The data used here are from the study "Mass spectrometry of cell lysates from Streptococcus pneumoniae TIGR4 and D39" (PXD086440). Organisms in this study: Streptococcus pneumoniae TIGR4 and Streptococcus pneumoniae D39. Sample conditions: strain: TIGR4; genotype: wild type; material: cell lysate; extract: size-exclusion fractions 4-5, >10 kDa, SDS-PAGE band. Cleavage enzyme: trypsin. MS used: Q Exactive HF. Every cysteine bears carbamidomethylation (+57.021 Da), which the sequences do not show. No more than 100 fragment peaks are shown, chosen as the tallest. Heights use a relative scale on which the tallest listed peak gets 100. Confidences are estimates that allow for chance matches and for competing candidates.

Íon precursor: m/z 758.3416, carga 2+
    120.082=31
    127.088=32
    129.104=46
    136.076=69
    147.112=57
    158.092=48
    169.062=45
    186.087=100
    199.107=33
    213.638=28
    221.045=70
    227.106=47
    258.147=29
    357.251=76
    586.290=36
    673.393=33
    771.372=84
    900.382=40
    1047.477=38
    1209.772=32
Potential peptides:
1. NAGPEFEGQFYEK, 90%
Molecular formula: C69H94N16O23; Explained intensity: 60%; Source protein: Isoleucine--tRNA ligase (ileS, Q04JB0); Protein's organism: Streptococcus pneumoniae
Fragment matches:
120.082  imm. F
129.104  y1-H2O
136.076  imm. Y
147.112  y1
158.092  a2
169.062  b2-NH3
186.087  b2
258.147  y2-H2O
586.290  y4
771.372  y6
1047.477  y8